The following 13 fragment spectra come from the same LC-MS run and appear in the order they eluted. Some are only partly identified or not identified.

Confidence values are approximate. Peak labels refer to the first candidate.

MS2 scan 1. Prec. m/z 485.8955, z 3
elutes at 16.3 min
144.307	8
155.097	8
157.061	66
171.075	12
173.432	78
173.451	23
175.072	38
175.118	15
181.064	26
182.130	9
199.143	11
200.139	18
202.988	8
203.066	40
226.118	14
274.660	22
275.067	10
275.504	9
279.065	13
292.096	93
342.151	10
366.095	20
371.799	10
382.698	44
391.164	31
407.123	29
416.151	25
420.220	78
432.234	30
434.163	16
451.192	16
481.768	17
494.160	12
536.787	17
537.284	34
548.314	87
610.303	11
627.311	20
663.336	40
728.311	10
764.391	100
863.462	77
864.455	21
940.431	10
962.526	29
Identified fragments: 175.118 (y1); 420.220 (y4); 548.314 (y5); 274.660 (y5 2+); 663.336 (y6); 764.391 (y7); 382.698 (y7 2+); 863.462 (y8); 432.234 (y8 2+); 962.526 (y9); 481.768 (y9 2+); 627.311 (y11 2+); 203.066 (b2); 366.095 (b3); 494.160 (b4); 536.787 (y10-H2O 2+); 537.284 (y10-NH3 2+); 175.072 (a2); 199.143 (int VV); 279.065 (int DM(diox)); 292.096 (int M(diox)Q); 391.164 (int M(diox)QV); 407.123 (int DM(diox)Q)
Likeliest peptide: SDM(diox)QVVTDKGSTR [90%]
PTMs: dioxidation on M3; Monoisotopic mass: 1454.6671 Da; Bond coverage: 9 of 12; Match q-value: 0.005; Protein match: Nitroreductase-family protein (CD630_11250, Q18AY4)

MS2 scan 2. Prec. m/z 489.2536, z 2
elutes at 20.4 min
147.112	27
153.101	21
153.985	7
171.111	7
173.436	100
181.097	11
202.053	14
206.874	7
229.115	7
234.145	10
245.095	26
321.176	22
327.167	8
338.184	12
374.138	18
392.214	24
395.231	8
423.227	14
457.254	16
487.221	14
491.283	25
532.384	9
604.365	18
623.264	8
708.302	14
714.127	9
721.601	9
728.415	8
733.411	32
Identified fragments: 147.112 (y1); 234.145 (y2); 321.176 (y3); 392.214 (y4); 491.283 (y5); 604.365 (y6); 733.411 (y7); 245.095 (b2); 374.138 (b3); 487.221 (b4); 171.111 (int VA)
Likeliest peptide: (ac)-AMELVASSK [90%]
PTMs: acetylation on the N-terminus; Monoisotopic mass: 976.4899 Da; Bond coverage: 7 of 8; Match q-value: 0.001; Protein match: ATP synthase gamma chain (atpG, Q180W7)

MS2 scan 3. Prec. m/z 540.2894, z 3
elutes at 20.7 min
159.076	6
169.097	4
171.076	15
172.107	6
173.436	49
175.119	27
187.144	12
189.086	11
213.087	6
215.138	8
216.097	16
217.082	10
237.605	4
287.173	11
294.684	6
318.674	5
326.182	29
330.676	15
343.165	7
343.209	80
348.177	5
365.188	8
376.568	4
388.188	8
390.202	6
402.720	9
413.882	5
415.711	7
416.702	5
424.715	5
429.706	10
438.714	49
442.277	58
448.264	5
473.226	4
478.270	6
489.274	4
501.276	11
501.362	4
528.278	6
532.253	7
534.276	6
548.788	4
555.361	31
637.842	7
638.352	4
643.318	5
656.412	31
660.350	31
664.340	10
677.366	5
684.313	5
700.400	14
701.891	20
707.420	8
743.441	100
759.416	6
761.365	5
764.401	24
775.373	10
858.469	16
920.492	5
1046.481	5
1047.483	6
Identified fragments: 175.119 (y1); 343.209 (y3); 172.107 (y3 2+); 442.277 (y4); 555.361 (y5); 656.412 (y6); 743.441 (y7); 858.469 (y8); 637.842 (y11 2+); 701.891 (y12 2+); 217.082 (b2); 501.276 (b4); 664.340 (b5); 438.714 (b7 2+); 326.182 (y3-NH3); 429.706 (b7-H2O 2+); 473.226 (b8-H2O 2+); 1046.481 (b9-H2O); 1047.483 (b9-NH3); 189.086 (a2); 169.097 (int PA); 187.144 (int TI-CO); 213.087 (int PN(deam)); 215.138 (int TI); 448.264 (int KRY); 532.253 (int RYPN(deam))
Likeliest peptide: TDKRYPN(deam)STIVPAR [99%]
PTMs: deamidation on N7; Monoisotopic mass: 1617.8475 Da; Bond coverage: 11 of 13; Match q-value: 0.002; Protein match: Transcriptional regulator, SorC family (cggR, Q181U1)

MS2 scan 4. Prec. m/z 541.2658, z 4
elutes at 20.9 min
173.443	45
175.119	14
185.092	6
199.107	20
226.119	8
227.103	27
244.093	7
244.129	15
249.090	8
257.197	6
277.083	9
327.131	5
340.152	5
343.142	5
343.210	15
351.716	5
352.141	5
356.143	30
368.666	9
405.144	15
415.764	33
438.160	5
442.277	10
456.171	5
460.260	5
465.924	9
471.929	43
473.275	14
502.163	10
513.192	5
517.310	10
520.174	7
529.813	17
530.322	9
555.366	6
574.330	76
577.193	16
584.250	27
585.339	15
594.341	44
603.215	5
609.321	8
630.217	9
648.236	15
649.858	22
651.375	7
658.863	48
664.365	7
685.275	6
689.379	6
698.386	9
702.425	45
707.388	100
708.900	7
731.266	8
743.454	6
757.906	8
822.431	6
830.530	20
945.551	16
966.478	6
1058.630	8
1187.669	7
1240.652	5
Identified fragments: 175.119 (y1); 517.310 (y5); 574.330 (y6); 702.425 (y7); 351.716 (y7 2+); 830.530 (y8); 415.764 (y8 2+); 945.551 (y9); 473.275 (y9 2+); 1058.630 (y10); 529.813 (y10 2+); 1187.669 (y11); 594.341 (y11 2+); 658.863 (y12 2+); 707.388 (y13 2+); 471.929 (y13 3+); 757.906 (y14 2+); 277.083 (b2); 405.144 (b3); 520.174 (b4); 577.193 (b5); 648.236 (b6); 585.339 (y11-H2O 2+); 649.858 (y12-H2O 2+); 698.386 (y13-H2O 2+); 456.171 (b4-CH4SO); 502.163 (b4-H2O); 513.192 (b5-CH4SO); 630.217 (b6-H2O); 685.275 (b7-CH4SO); 731.266 (b7-H2O); 249.090 (a2); 199.107 (int TP); 227.103 (int PE); 244.093 (int QN(deam)); 244.129 (int DK); 257.197 (int KK); 356.143 (int PEE)
Likeliest peptide: M(ox)EQN(deam)GATPEELDKKGTGALR [95%]
PTMs: oxidation on M1 and deamidation on N4; Monoisotopic mass: 2161.0321 Da; Bond coverage: 15 of 19; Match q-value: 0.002; Protein match: Probable nitronate monooxygenase (fabK, Q18B39)

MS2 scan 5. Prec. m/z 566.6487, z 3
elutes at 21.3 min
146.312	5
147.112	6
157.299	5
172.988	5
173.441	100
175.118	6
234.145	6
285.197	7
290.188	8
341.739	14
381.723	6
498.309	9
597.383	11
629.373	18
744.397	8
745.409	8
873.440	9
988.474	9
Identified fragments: 175.118 (y1); 629.373 (y5); 744.397 (y6); 873.440 (y7); 988.474 (y8); 498.309 (b4); 597.383 (b5); 290.188 (b5-H2O 2+)
Likeliest peptide: RVNKVLDEN(deam)NIQVR [95%]
PTMs: deamidation on N9; Monoisotopic mass: 1696.9220 Da; Bond coverage: 7 of 13; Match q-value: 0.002; Protein match: Beta-lactamase-like protein (CD630_03440, Q18D83)

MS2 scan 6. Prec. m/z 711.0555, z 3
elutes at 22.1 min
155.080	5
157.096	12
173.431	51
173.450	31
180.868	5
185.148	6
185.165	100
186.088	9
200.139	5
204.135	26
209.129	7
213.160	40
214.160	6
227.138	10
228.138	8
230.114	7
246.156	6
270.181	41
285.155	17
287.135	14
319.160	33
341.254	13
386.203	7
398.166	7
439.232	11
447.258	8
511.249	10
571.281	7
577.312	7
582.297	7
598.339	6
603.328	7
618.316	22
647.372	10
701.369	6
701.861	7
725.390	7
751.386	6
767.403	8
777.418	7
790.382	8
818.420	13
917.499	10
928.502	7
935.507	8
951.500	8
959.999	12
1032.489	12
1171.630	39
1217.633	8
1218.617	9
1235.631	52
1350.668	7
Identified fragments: 204.135 (y2); 319.160 (y3); 447.258 (y4); 647.372 (y6); 1235.631 (y11); 618.316 (y11 2+); 767.403 (y14 2+); 959.999 (y18 2+); 213.160 (b2); 270.181 (b3); 1171.630 (y11-CH4SO); 1217.633 (y11-H2O); 1218.617 (y11-NH3); 185.165 (a2); 157.096 (int VG); 186.088 (int AN); 230.114 (int QT); 285.155 (int GVQ); 287.135 (int TAN); 386.203 (int GVQT)
Likeliest peptide: IVGVQTANIPSM(ox)KESIKN(deam)GK [85%]
PTMs: oxidation on M12 and deamidation on N18; Monoisotopic mass: 2130.1355 Da; Bond coverage: 8 of 19; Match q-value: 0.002; Protein match: L-threonine dehydratase catabolic TdcB (tdcB, Q182J9)

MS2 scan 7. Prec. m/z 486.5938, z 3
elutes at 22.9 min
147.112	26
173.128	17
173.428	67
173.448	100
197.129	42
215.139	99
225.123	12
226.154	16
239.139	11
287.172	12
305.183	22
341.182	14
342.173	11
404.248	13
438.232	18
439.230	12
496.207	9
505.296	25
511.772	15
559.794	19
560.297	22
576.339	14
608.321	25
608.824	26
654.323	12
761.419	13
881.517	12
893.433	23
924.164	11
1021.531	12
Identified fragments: 147.112 (y1); 305.183 (y3); 404.248 (y4); 505.296 (y5); 576.339 (y6); 893.433 (y8); 1021.531 (y9); 559.794 (y10 2+); 608.321 (y11 2+); 287.172 (y3-H2O); 225.123 (b2-H2O); 215.139 (a2); 226.154 (int PK); 341.182 (int PKD); 438.232 (int PPKD); 560.297 (y10 2+ isotope); 608.824 (y11 2+ isotope)
Likeliest peptide: ELPPKDW(ox)ATVGTK [75%]

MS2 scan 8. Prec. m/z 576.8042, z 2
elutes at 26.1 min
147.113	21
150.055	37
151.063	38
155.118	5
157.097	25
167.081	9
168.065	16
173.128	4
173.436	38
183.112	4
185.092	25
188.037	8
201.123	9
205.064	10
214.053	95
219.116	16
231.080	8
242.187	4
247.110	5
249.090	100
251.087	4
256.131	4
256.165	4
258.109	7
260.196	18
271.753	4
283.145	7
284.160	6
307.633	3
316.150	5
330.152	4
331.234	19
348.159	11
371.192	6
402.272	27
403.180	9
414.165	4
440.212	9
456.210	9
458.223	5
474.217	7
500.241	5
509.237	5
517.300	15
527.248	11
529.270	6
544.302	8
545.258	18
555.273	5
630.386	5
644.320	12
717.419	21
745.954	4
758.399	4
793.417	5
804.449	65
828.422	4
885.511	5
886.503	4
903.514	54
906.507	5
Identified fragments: 147.113 (y1); 260.196 (y2); 331.234 (y3); 402.272 (y4); 517.300 (y5); 630.386 (y6); 717.419 (y7); 804.449 (y8); 903.514 (y9); 249.090 (b2); 348.159 (b3); 242.187 (y2-H2O); 885.511 (y9-H2O); 185.092 (b2-CH4SO); 231.080 (b2-H2O); 284.160 (b3-CH4SO); 330.152 (b3-H2O); 371.192 (b4-CH4SO); 458.223 (b5-CH4SO); 544.302 (parent-CH4SO 2+); 173.128 (int SL-CO); 183.112 (int SL-H2O); 201.123 (int SL); 219.116 (int M(ox)V-CO); 247.110 (int M(ox)V); 256.165 (int AAL); 258.109 (int DAA); 316.150 (int SLD); 403.180 (int SSLD)
Likeliest peptide: TM(ox)VSSLDAALK isolated at M+1 [99%]
PTMs: oxidation on M2; Monoisotopic mass: 1150.5904 Da; Bond coverage: 9 of 10; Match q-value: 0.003; Protein match: Flagellin (fliC, Q18CX7)

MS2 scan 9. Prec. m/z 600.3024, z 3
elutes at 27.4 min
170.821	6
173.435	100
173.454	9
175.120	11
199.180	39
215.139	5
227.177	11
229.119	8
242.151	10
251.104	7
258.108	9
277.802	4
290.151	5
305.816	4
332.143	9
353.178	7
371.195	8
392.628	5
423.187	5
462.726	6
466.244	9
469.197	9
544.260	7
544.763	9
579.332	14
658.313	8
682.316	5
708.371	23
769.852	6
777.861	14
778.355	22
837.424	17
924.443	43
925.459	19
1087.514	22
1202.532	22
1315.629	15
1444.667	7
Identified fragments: 175.120 (y1); 466.244 (y3); 579.332 (y4); 708.371 (y5); 837.424 (y6); 924.443 (y7); 462.726 (y7 2+); 1087.514 (y8); 544.260 (y8 2+); 1202.532 (y9); 1315.629 (y10); 658.313 (y10 2+); 1444.667 (y11); 227.177 (b2); 777.861 (y12-H2O 2+); 778.355 (y12-NH3 2+); 199.180 (a2); 229.119 (int LD); 242.151 (int LQ); 251.104 (int YS); 258.108 (int QE); 371.195 (int LQE)
Likeliest peptide: ILQELDYSEEIM(diox)KR [90%]
PTMs: dioxidation on M12; Monoisotopic mass: 1797.8819 Da; Bond coverage: 11 of 13; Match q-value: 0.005; Protein match: Putative pyruvate, phosphate dikinase regulatory protein (CD630_24110, Q181Z6)

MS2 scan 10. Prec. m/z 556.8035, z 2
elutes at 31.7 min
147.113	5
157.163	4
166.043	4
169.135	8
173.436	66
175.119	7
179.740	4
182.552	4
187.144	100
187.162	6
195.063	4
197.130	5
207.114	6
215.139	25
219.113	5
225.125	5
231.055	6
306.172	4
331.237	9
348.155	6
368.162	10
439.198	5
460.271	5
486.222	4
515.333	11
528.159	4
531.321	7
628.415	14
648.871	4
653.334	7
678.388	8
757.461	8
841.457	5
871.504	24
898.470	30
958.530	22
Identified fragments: 147.113 (y1); 331.237 (y3); 460.271 (y4); 531.321 (y5); 678.388 (y6); 841.457 (y7); 898.470 (y8); 215.139 (b2); 653.334 (b6); 197.130 (b2-H2O); 187.144 (a2); 219.113 (int FA); 348.155 (int FAQ(deam)); 368.162 (int GYF); 439.198 (int GYFA)
Likeliest peptide: TLGYFAQ(deam)LAK [99%]
PTMs: deamidation on Q7; Monoisotopic mass: 1111.5914 Da; Bond coverage: 7 of 9; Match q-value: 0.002; Protein match: Glyceraldehyde-3-phosphate dehydrogenase (gapA, Q181T9)

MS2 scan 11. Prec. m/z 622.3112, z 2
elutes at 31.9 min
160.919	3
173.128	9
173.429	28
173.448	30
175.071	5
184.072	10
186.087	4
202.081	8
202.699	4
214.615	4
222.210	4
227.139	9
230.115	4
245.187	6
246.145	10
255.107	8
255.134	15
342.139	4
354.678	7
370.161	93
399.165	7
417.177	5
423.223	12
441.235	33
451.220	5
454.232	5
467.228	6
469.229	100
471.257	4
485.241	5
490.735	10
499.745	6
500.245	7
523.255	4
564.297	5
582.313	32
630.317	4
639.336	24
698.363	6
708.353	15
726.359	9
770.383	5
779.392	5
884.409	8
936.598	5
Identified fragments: 246.145 (y2); 255.134 (b2); 370.161 (b3); 469.229 (b4); 582.313 (b5); 639.336 (b6); 500.245 (y5-H2O); 451.220 (b4-H2O); 564.297 (b5-H2O); 708.353 (b7-H2O); 779.392 (b8-H2O); 227.139 (a2); 441.235 (a4); 184.072 (int NS-H2O); 186.087 (int AN); 202.081 (int NS)
Likeliest peptide: (+26)-IDDVLGSANSIN [90%]
PTMs: an acetaldehyde adduct on the N-terminus; Monoisotopic mass: 1242.6092 Da; Bond coverage: 6 of 11; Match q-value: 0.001; Protein match: Fructose-1,6-bisphosphate aldolase (fba, Q188J1)

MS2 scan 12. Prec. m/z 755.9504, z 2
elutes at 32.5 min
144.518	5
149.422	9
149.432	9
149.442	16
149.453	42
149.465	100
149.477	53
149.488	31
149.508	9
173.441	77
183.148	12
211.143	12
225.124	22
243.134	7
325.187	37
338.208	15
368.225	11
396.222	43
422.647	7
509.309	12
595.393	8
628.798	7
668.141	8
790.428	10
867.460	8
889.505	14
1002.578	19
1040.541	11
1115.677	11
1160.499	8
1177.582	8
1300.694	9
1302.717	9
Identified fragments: 790.428 (y7); 889.505 (y8); 1002.578 (y9); 1115.677 (y10); 211.143 (b2); 325.187 (b3); 396.222 (b4); 509.309 (b5); 183.148 (a2)
Likeliest peptide: (+26)-IANAILVGDIEKTK [40%]

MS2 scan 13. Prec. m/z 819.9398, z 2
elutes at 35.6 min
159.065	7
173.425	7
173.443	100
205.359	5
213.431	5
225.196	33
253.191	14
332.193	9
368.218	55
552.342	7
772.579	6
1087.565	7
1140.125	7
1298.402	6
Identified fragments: 332.193 (y3); 253.191 (b2); 368.218 (b3); 552.342 (b5); 225.196 (a2)
Likeliest peptide: (+26)-ILDLAEGNLENVNAK [40%]

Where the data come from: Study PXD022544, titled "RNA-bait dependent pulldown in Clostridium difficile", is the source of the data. Organism of origin: Clostridioides difficile 630. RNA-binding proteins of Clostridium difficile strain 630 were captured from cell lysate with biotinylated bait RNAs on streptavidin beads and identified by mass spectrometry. Bait RNAs coupled to adaptor-biotin streptavidin Dynabeads M-270; lysate applied, washed, eluted with LDS sample buffer; LC-MS/MS on Orbitrap Fusion. Experimental condition: strain: 630; material: cell lysate; extract: RNA-bait pull-down eluate (streptavidin beads). The protease here was trypsin. Instrument: Orbitrap Fusion, HCD.